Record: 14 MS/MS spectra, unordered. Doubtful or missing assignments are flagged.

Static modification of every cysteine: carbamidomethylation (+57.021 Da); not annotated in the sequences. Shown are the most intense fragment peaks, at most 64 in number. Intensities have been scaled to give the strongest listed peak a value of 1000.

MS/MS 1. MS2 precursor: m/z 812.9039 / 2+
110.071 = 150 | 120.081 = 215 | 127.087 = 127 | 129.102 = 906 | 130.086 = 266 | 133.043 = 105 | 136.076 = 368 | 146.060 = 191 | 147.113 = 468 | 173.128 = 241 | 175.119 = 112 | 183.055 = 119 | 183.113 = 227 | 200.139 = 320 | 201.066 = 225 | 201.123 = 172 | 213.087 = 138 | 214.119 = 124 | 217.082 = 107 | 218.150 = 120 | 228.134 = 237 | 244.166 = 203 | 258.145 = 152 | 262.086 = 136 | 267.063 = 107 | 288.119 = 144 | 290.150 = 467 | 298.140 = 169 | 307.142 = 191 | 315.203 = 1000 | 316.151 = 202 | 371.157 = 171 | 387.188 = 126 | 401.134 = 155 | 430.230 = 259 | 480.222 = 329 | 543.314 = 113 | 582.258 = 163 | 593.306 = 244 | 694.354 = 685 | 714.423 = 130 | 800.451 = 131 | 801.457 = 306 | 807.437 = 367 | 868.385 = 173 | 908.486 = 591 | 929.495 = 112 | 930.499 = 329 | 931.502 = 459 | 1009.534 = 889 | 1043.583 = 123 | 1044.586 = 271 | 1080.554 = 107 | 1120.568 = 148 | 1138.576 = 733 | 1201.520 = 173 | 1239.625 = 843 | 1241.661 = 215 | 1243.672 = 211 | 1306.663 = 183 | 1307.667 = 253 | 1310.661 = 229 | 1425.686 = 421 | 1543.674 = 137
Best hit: no confident match

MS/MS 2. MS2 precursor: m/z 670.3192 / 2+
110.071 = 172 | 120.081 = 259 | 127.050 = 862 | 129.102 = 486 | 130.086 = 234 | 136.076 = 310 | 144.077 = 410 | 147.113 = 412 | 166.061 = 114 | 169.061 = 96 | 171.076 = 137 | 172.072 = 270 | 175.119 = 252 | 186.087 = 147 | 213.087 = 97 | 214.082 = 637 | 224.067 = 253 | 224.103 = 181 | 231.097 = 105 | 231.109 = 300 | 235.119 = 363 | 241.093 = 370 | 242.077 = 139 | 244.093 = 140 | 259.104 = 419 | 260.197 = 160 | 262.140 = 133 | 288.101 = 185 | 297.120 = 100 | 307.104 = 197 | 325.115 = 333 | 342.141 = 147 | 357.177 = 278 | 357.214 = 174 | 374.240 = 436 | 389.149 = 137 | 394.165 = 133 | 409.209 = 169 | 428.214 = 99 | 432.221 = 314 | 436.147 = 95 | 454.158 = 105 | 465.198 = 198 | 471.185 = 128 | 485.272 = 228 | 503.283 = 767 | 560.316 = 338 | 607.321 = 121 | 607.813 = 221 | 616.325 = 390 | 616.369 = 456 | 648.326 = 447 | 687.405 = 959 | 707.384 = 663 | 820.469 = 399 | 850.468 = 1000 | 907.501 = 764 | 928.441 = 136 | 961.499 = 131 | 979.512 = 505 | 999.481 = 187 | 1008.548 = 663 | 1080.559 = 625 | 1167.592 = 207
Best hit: no confident match

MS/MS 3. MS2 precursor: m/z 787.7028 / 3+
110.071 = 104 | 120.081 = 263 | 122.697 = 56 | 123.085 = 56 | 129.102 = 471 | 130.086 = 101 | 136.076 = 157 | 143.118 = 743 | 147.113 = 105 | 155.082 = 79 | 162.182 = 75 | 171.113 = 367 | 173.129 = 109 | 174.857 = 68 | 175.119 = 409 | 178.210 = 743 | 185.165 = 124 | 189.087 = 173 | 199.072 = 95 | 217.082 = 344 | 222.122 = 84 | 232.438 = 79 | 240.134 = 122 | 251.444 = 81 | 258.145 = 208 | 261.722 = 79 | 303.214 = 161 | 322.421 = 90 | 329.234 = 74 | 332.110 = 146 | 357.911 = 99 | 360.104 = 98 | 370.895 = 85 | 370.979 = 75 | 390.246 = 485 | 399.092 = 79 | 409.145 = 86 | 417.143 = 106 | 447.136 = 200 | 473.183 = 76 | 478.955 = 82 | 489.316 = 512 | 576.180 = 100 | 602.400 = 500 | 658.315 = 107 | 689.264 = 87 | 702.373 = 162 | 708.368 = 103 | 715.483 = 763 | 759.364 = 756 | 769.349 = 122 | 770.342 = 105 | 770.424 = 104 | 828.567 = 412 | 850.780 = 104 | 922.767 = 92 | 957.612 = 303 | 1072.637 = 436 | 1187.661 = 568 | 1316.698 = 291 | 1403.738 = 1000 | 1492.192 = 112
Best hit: (+42.01)-S(+79.97)VVDAIAVS(+79.97)EDDEILLVSKR isolated at M+1, 99%
Chemical formula: C95H164N24O41P2
Intensity explained: 36%
Order not shown by the fragments: S1-S9
Identified fragments:
175.12  y_1
303.21  y_2
360.10  internal-EDD
390.25  y_3
473.18  internal-DDEI
489.32  y_4
602.40  y_5
715.48  y_6
828.57  y_7
957.61  y_8
1072.64  y_9
1187.66  y_10
1316.70  y_11

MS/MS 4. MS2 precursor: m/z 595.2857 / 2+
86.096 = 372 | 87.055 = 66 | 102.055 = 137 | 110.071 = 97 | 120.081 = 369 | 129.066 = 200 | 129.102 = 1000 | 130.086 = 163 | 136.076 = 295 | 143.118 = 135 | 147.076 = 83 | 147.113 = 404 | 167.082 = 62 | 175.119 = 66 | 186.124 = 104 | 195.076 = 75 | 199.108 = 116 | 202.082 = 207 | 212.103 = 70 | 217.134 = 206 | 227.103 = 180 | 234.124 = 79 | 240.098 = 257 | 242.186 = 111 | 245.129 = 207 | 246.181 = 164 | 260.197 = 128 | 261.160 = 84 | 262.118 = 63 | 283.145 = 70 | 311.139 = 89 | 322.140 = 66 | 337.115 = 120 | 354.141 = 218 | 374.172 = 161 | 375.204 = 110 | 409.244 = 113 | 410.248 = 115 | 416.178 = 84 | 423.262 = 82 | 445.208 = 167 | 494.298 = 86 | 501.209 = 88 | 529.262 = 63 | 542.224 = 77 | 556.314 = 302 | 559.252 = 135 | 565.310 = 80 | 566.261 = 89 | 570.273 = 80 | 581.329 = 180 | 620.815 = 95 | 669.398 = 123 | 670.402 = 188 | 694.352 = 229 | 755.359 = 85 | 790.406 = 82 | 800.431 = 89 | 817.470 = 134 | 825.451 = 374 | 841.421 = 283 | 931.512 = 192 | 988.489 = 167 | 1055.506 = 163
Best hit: LMEAEILY(+79.97)K, 99%
Chemical formula: C51H85N10O18PS
Intensity explained: 31%
Order not shown by the fragments: L1-M2, E5-L7
Identified fragments:
86.10  imm. L/I
102.06  imm. E
129.10  y_1-18
130.09  y_1-17
136.08  imm. Y
147.11  y_1
217.13  a_2
245.13  b_2
374.17  b_3
445.21  b_4
800.43  b_7

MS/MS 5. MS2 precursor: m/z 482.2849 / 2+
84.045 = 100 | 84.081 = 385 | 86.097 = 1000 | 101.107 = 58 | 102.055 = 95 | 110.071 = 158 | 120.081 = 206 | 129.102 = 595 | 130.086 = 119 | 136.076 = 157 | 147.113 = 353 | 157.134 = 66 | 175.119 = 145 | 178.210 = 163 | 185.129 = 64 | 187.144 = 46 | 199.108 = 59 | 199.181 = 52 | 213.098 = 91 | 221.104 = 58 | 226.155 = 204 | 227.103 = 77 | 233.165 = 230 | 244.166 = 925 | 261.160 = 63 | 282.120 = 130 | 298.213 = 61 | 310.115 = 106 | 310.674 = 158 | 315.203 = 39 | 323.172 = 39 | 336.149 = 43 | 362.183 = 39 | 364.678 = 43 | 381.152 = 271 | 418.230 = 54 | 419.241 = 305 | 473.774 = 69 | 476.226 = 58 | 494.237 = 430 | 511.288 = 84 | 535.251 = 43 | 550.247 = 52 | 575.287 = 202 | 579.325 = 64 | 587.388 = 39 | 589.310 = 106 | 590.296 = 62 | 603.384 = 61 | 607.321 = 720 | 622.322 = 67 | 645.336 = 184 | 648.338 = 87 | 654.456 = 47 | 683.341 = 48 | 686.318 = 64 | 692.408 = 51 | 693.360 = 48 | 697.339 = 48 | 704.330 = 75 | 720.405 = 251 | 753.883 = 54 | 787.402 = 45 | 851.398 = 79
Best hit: KLT(+79.97)AIIPK, 98%
Chemical formula: C42H79N10O13P
Intensity explained: 57%
Order not shown by the fragments: K1-A4
Identified fragments:
84.08  imm. K-17
86.10  imm. L/I
101.11  a_1
129.10  y_1-18
130.09  y_1-17
147.11  y_1
157.13  internal-AI-28
185.13  internal-AI
226.16  y_2-18
244.17  y_2
298.21  internal-AII
473.77  precursor-17^2
476.23  b_4-18
494.24  b_4
579.33  a_5
589.31  b_5-18
590.30  b_5-17
607.32  b_5
692.41  a_6
720.41  b_6

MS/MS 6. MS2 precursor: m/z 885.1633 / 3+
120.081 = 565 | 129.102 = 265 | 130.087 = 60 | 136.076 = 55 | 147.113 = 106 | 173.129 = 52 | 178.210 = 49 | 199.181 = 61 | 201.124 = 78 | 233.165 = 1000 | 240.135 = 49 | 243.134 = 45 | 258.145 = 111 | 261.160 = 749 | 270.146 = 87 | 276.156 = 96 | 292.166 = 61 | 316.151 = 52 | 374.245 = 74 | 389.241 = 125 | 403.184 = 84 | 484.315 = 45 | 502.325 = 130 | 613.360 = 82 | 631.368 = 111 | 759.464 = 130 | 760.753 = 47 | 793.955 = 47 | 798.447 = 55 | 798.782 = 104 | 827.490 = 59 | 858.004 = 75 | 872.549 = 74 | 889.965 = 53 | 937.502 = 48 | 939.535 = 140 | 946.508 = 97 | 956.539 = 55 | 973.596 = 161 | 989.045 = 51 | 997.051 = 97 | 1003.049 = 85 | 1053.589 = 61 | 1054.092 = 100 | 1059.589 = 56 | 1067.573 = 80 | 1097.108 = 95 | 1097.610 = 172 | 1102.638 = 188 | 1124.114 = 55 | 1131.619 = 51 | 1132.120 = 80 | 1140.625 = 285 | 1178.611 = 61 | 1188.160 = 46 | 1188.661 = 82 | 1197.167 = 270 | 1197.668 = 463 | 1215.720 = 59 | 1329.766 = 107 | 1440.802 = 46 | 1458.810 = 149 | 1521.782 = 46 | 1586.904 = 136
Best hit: unidentified

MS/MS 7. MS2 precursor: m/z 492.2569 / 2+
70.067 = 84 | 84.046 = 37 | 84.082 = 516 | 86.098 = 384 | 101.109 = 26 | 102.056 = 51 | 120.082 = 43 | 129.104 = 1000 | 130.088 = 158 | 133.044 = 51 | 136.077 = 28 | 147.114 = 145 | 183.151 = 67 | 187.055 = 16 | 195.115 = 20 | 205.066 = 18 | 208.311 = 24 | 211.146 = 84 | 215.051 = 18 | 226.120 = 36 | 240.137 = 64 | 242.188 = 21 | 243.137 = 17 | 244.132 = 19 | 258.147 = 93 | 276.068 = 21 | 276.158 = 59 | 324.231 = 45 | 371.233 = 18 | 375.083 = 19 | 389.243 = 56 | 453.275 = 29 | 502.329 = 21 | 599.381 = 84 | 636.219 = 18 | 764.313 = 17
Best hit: not identified

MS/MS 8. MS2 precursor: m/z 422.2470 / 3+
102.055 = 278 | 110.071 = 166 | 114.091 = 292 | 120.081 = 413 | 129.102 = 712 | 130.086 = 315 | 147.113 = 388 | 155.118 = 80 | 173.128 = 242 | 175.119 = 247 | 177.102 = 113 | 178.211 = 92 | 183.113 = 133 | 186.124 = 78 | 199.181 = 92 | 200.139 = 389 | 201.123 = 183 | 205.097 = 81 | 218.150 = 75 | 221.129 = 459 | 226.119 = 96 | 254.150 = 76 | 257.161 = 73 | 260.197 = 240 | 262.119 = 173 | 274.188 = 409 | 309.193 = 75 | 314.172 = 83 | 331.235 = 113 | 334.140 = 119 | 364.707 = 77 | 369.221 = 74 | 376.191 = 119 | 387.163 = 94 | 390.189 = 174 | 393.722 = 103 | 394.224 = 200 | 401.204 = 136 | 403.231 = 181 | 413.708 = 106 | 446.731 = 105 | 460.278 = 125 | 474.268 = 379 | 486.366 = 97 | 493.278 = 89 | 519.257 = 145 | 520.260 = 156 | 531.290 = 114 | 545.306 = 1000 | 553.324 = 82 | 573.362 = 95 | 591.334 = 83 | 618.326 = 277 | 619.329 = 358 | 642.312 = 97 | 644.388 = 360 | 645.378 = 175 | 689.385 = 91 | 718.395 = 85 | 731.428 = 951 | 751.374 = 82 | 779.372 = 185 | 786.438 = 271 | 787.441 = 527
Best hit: unknown

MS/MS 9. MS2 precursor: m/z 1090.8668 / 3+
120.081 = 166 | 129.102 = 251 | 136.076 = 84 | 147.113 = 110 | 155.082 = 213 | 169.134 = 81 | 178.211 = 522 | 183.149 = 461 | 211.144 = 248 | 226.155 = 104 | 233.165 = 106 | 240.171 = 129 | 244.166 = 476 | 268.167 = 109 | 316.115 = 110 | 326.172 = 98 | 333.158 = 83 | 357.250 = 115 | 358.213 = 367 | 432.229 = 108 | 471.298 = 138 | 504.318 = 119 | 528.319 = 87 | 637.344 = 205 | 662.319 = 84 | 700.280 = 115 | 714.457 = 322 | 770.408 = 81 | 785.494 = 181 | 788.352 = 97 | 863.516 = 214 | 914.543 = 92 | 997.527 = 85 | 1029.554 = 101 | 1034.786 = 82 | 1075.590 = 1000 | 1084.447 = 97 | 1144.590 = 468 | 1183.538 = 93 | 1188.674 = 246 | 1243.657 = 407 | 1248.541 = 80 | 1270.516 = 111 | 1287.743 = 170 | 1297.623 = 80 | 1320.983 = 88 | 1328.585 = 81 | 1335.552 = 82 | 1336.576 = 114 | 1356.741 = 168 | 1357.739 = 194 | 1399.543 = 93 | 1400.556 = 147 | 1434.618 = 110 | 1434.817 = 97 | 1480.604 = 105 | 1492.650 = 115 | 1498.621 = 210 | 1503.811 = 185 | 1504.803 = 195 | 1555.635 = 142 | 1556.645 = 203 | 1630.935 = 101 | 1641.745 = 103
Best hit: unknown

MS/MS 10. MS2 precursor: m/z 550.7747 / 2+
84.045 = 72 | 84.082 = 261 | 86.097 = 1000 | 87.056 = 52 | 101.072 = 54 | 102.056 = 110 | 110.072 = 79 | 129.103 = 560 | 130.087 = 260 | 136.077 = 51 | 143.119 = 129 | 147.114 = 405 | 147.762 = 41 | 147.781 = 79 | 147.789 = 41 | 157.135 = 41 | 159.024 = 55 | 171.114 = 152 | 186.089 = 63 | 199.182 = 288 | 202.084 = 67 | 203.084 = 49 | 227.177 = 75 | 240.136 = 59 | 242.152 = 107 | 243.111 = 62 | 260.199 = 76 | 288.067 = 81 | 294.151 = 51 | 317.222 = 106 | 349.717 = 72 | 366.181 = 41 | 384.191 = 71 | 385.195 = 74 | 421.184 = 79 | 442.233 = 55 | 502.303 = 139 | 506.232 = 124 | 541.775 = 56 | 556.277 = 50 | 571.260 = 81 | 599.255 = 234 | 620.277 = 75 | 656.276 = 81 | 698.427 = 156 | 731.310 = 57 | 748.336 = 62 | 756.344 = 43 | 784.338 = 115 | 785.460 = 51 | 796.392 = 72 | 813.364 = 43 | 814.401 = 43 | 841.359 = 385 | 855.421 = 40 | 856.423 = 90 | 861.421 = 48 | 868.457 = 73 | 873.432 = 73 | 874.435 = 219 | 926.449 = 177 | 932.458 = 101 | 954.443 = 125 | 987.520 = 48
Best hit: T(+79.97)LTM(+15.99)IQGLK, 60%; alternatively TLT(+79.97)M(+15.99)IQGLK, 40%
The peaks do not settle the modification site.
Identified fragments (best match):
84.05  imm. Q-17
84.08  imm. K-17
86.10  imm. L/I
101.07  imm. Q
129.10  y_1-18
130.09  y_1-17
147.11  y_1
260.20  y_2
317.22  y_3
541.78  precursor-18^2
656.28  b_5
756.34  a_6
784.34  b_6
813.36  a_7
841.36  b_7
926.45  a_8
954.44  b_8

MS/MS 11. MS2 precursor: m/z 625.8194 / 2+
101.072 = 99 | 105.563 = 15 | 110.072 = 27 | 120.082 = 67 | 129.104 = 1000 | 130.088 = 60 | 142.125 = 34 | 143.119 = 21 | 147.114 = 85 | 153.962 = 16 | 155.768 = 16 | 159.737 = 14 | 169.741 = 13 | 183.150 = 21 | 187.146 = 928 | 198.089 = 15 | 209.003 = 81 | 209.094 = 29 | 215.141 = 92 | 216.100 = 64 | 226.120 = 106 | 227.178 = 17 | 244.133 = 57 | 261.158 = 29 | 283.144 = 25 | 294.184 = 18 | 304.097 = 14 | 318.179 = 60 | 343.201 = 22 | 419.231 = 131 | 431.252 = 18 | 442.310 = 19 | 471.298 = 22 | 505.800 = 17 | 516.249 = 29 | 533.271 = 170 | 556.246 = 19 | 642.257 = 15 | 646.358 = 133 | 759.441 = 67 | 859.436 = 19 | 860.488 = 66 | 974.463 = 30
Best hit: unknown

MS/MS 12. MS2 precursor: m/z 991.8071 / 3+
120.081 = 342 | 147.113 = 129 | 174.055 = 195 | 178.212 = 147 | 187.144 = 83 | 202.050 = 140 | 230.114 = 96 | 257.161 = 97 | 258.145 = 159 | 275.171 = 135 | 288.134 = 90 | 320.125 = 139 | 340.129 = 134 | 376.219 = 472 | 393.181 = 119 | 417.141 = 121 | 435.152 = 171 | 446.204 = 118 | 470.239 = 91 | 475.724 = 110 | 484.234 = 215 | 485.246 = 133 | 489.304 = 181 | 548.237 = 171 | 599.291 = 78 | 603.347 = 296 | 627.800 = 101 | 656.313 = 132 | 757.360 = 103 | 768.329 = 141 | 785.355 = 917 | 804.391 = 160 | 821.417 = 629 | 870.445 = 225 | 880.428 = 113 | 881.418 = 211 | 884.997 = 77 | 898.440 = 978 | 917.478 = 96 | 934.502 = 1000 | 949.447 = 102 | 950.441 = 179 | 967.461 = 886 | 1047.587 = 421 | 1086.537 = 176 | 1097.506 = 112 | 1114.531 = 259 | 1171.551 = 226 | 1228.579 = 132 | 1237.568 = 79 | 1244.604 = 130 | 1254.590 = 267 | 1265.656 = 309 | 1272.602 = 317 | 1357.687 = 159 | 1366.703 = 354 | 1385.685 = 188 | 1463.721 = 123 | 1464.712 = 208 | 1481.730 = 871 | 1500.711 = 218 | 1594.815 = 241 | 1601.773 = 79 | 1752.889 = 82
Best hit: unassigned

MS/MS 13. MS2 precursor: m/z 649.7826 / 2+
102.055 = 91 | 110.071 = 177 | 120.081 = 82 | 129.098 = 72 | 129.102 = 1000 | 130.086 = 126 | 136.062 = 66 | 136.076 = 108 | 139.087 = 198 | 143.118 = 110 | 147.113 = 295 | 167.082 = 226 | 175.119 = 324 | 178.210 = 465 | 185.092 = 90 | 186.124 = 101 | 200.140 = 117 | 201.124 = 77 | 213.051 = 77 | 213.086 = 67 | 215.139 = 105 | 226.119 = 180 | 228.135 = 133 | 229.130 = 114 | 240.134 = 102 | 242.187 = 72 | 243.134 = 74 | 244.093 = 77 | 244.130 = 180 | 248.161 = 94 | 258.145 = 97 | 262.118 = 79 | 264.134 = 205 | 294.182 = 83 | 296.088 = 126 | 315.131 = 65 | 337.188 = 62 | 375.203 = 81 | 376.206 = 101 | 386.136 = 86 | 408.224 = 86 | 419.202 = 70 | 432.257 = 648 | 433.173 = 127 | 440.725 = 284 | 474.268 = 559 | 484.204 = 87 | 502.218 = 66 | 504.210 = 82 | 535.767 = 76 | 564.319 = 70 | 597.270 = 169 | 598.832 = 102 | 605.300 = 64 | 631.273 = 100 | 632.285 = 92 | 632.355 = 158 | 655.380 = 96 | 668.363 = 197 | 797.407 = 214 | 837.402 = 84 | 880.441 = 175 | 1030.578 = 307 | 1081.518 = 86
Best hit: none found

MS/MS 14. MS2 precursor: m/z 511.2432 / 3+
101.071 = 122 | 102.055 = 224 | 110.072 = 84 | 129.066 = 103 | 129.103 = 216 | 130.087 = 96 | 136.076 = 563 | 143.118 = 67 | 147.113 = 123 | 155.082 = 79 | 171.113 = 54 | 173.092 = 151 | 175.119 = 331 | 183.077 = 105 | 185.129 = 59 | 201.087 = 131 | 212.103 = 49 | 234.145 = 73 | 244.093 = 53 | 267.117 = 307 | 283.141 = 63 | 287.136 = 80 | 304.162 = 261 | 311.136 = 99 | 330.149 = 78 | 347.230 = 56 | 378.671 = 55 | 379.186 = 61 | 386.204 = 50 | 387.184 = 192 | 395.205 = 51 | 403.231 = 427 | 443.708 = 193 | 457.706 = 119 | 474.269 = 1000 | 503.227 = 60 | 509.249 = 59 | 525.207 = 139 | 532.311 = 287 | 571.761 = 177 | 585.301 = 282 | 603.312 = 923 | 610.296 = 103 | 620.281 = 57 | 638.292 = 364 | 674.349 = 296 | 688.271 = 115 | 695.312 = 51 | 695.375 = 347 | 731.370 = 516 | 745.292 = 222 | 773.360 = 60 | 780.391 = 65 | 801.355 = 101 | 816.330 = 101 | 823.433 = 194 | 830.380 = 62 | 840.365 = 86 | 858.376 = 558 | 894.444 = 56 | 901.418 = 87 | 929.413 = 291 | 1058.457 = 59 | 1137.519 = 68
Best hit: no peptide assigned

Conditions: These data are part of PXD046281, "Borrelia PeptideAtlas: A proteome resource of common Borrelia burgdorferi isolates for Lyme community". The sample under study is from Borreliella burgdorferi. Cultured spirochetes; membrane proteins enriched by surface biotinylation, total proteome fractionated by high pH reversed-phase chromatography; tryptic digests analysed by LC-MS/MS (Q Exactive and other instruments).